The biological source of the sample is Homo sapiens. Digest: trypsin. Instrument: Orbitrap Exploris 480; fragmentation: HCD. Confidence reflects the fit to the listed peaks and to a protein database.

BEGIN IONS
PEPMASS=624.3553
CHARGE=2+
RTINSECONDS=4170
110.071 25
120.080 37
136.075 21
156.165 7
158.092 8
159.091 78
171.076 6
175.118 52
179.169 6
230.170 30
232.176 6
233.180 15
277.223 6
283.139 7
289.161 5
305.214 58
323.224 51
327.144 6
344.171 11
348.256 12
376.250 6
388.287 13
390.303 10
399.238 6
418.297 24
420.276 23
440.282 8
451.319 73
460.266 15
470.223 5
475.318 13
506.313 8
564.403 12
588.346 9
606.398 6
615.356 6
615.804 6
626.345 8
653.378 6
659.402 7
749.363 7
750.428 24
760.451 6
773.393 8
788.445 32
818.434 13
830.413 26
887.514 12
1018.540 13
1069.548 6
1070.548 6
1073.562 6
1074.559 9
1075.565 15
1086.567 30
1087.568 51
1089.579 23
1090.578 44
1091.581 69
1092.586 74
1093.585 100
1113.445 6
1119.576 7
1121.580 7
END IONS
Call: (tmtpro)-LGPSEVWR (prob. 0.99)
Monoisotopic mass: 1246.6995 Da; Precursor mass error: -2.7 ppm; Share of listed intensity explained: 28%; Bonds covered: 6 of 7; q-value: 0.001; Order taken from the database: P3-S4
Interpreted peaks: y1-NH3 158.092 | immonium W 159.091 | y1 175.118 | whole tag 305.214 | y2-NH3 344.171 | a1 390.303 | b1 418.297 | y3 460.266 | b2 475.318 | precursor-H2O²⁺ 615.356 | b4 659.402 | a5 760.451 | y6 773.393 | b5 788.445 | y7 830.413 | b6 887.514